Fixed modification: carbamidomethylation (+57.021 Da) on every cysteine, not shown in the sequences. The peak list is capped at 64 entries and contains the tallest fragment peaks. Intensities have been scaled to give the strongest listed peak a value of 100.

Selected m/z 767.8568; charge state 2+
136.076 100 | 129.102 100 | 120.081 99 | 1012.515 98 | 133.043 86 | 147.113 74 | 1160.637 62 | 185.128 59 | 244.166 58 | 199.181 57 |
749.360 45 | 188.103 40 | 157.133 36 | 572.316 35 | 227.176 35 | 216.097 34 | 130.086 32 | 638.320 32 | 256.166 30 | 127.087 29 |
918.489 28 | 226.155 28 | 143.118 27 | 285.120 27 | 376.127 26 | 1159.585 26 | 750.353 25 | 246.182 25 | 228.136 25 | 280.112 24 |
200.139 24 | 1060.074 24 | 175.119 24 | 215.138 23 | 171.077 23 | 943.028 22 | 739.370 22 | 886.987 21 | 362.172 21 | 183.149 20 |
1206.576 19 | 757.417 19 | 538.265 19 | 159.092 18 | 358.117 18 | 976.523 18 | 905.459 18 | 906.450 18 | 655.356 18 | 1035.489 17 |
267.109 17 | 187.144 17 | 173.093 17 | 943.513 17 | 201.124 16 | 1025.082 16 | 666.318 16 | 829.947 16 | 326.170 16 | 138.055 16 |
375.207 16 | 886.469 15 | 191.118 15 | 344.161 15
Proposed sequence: NTCFPYTIYMPK
Est. probability: 0.99
Modified residues: only the fixed ones; Molecular formula: C71H103N15O19S2; Calculated monoisotopic mass: 1533.6996 Da; Precursor mass error: -0.4 ppm; Explained intensity: 45%; Bond coverage: 7 of 11; Order taken from the database: N1-T2, P5-I8
Assigned peaks:
136.076 100 "Imm-Y" | 129.102 100 "y1-H2O+" | 120.081 99 "Imm-F" | 1012.515 98 "y8+" | 133.043 86 "Imm-C(cam)" | 147.113 74 "y1+" | 1160.637 62 "none" | 185.128 59 "none" | 244.166 58 "y2+" | 199.181 57 "none" |
749.360 45 "none" | 188.103 40 "a2+" | 157.133 36 "none" | 572.316 35 "none" | 227.176 35 "none" | 216.097 34 "b2+" | 130.086 32 "y1-NH3+" | 638.320 32 "PYTIY internal" | 256.166 30 "none" | 127.087 29 "none" |
918.489 28 "none" | 226.155 28 "y2-H2O+" | 143.118 27 "none" | 285.120 27 "none" | 376.127 26 "b3+" | 1159.585 26 "y9+" | 750.353 25 "none" | 246.182 25 "none" | 228.136 25 "none" | 280.112 24 "none" |
200.139 24 "none" | 1060.074 24 "none" | 175.119 24 "none" | 215.138 23 "none" | 171.077 23 "none" | 943.028 22 "none" | 739.370 22 "none" | 886.987 21 "none" | 362.172 21 "PYT internal" | 183.149 20 "none" |
1206.576 19 "none" | 757.417 19 "none" | 538.265 19 "y4+" | 159.092 18 "none" | 358.117 18 "b3-H2O+" | 976.523 18 "none" | 905.459 18 "none" | 906.450 18 "none" | 655.356 18 "none" | 1035.489 17 "none" |
267.109 17 "none" | 187.144 17 "none" | 173.093 17 "none" | 943.513 17 "none" | 201.124 16 "none" | 1025.082 16 "none" | 666.318 16 "none" | 829.947 16 "none" | 326.170 16 "none" | 138.055 16 "none" |
375.207 16 "y3+" | 886.469 15 "none" | 191.118 15 "none" | 344.161 15 "PYT-H2O internal"

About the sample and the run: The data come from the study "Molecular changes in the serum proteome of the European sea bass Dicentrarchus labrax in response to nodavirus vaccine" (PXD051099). The sample under study is from Dicentrarchus labrax. Conditions of this sample: material: blood serum. Cleaved with trypsin. Measured on Orbitrap Exploris 480.